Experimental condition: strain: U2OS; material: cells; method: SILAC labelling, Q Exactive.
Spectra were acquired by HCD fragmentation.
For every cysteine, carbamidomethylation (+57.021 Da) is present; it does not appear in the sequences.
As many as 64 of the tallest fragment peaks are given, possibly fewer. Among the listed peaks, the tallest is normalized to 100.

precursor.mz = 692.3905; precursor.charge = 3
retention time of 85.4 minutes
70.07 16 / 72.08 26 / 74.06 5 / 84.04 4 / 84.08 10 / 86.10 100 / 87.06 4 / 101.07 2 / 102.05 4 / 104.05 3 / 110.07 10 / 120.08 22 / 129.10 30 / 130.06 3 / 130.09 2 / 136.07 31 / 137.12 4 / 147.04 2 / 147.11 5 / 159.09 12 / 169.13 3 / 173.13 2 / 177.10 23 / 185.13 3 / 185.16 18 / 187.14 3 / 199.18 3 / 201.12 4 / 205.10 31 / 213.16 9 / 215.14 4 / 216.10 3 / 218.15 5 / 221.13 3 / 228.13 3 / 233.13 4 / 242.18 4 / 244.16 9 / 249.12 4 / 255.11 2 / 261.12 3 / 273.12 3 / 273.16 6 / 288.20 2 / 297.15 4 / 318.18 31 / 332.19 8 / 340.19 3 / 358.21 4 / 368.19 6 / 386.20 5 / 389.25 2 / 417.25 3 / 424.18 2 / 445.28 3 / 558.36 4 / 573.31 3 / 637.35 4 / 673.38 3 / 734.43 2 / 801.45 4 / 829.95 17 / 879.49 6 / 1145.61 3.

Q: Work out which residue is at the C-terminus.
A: K (lysine).

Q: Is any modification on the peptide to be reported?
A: The answer is no.

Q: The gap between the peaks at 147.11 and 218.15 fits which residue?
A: It works out to 71.04, which fits alanine (A) (residue mass 71.04).

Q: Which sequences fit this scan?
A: GFLVGGASLKPEFVDIINAK [0.99]

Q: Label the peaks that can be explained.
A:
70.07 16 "imm. P" / 72.08 26 "imm. V" / 74.06 5 "y1^2+" / 84.04 4 "imm. E-18" / 84.08 10 "imm. K-17" / 86.10 100 "imm. L/I" / 87.06 4 "imm. N" / 101.07 2 "unknown" / 102.05 4 "imm. E" / 104.05 3 "unknown" / 110.07 10 "unknown" / 120.08 22 "imm. F" / 129.10 30 "y1-18" / 130.06 3 "unknown" / 130.09 2 "y1-17" / 136.07 31 "unknown" / 137.12 4 "unknown" / 147.04 2 "unknown" / 147.11 5 "y1" / 159.09 12 "unknown" / 169.13 3 "unknown" / 173.13 2 "unknown" / 177.10 23 "a2" / 185.13 3 "unknown" / 185.16 18 "internal-LV-28" / 187.14 3 "unknown" / 199.18 3 "unknown" / 201.12 4 "y2-17" / 205.10 31 "b2" / 213.16 9 "internal-LV" / 215.14 4 "unknown" / 216.10 3 "internal-GAS" / 218.15 5 "y2" / 221.13 3 "unknown" / 228.13 3 "internal-IN" / 233.13 4 "unknown" / 242.18 4 "internal-LK" / 244.16 9 "unknown" / 249.12 4 "unknown" / 255.11 2 "unknown" / 261.12 3 "unknown" / 273.12 3 "internal-GGAS" / 273.16 6 "unknown" / 288.20 2 "unknown" / 297.15 4 "unknown" / 318.18 31 "b3" / 332.19 8 "y3" / 340.19 3 "unknown" / 358.21 4 "unknown" / 368.19 6 "unknown" / 386.20 5 "unknown" / 389.25 2 "a4" / 417.25 3 "b4" / 424.18 2 "unknown" / 445.28 3 "y4" / 558.36 4 "y5" / 573.31 3 "y10^2+" / 637.35 4 "y11^2+" / 673.38 3 "y6" / 734.43 2 "unknown" / 801.45 4 "y15^2+" / 829.95 17 "y16^2+" / 879.49 6 "y17^2+" / 1145.61 3 "y10".

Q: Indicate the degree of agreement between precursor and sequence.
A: Since the calculated m/z is 692.3894, the error works out to +1.6 ppm.

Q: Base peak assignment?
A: The m/z 86.10 peak is imm. L/I, meaning the immonium ion of leucine or isoleucine.

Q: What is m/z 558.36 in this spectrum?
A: Ion: y5. m/z: 558.36. Corresponds to the last 5 residues (IINAK), charge 1+.

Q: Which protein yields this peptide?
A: Triosephosphate isomerase (TPI1, P60174), residues 229 to 248.